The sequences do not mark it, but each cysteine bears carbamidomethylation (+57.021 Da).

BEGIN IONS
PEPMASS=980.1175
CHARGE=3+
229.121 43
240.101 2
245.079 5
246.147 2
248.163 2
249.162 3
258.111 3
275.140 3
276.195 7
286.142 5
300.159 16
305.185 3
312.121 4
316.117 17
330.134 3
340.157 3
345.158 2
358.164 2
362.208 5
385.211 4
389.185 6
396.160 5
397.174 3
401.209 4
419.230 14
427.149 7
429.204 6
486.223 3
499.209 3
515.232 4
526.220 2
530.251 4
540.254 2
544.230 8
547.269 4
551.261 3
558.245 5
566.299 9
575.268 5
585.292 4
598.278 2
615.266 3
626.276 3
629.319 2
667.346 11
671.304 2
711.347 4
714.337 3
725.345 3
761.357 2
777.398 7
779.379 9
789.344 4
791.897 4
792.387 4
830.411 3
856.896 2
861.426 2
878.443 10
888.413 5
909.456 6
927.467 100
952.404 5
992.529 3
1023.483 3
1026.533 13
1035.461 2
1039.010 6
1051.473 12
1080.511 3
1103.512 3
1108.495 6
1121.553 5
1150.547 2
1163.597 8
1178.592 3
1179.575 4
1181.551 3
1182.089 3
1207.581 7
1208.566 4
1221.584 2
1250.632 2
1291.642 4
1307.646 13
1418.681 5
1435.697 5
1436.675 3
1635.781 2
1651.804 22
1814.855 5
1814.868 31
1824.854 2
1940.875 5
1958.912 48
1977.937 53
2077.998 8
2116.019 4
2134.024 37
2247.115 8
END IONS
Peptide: none found
Observed mass: 2937.331 Da

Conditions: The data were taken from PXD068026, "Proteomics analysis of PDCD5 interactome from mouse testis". Biological source: Mus musculus. Protease used: trypsin. The mass spectrometer was Q Exactive Plus. Where isotope peaks gave a fragment's charge, it was converted to its singly charged m/z.